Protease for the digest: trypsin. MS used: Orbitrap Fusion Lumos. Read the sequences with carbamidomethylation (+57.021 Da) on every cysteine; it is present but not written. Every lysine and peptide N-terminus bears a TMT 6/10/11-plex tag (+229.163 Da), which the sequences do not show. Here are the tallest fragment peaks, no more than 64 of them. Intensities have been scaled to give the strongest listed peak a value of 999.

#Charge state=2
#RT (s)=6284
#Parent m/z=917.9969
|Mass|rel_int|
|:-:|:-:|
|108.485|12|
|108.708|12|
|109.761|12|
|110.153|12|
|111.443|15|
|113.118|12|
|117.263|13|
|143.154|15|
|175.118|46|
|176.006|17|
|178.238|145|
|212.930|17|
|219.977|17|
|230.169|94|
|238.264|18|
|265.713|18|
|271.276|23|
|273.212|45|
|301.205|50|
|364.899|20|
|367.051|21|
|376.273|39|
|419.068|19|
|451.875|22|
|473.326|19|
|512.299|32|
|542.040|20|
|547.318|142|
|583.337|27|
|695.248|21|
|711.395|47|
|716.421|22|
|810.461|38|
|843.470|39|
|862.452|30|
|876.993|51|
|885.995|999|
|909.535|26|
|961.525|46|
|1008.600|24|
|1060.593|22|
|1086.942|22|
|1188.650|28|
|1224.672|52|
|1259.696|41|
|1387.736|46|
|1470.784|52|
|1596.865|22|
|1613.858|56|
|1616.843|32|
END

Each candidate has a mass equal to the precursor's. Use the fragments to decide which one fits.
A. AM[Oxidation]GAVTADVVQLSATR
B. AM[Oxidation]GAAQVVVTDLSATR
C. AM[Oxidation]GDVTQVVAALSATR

B
b and y ions matched in the spectrum: 5 for A, 9 for B and 4 for C.

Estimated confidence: near certain
Peak assignments:
* 175.118 = y1
* 230.169 = whole tag
* 273.212 = a1
* 301.205 = b1
* 512.299 = b4-CH4SO
* 547.318 = y5
* 583.337 = b5-CH4SO
* 711.395 = b6-CH4SO
* 810.461 = b7-CH4SO
* 862.452 = y8
* 885.995 = parent-CH4SO 2+
* 909.535 = b8-CH4SO
* 961.525 = y9
* 1008.600 = b9-CH4SO
* 1060.593 = y10
* 1188.650 = y11
* 1224.672 = b11-CH4SO
* 1259.696 = y12
* 1387.736 = y14
* 1470.784 = b13-H2O
* 1596.865 = b15-CH4SO